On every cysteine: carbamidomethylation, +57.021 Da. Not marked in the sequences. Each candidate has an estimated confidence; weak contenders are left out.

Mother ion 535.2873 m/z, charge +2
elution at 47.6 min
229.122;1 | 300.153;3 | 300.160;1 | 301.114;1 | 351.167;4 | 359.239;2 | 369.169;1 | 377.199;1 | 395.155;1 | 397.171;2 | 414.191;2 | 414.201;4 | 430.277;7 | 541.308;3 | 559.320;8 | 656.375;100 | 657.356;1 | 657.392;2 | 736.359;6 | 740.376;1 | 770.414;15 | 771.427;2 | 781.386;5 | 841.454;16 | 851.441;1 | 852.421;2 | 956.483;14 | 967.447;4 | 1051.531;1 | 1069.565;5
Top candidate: LDANPEALAR
Assignment confidence: 0.99
Alternative assignments: none
Elemental formula: C45H76N14O16 | Precursor error: +3.4 ppm | Matched intensity: 84% | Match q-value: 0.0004 | Measured neutral mass: 1068.560 Da | Termini: one end was not made by the enzyme
Fragment assignments: b2+ at 229.12 | b3+ at 300.15 | int(DAN) at 301.11 | y3+ at 359.24 | y7-NH3++ at 377.20 | b4-NH3+ at 397.17 | b4+ at 414.20 | y4+ at 430.28 | y5-H2O+ at 541.31 | y5+ at 559.32 | y6+ at 656.38 | y7+ at 770.41 | y8+ at 841.45 | y9+ at 956.48 | prec+ at 1069.57

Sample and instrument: The peptides result from digestion with trypsin. Acquisition instrument: timsTOF HT.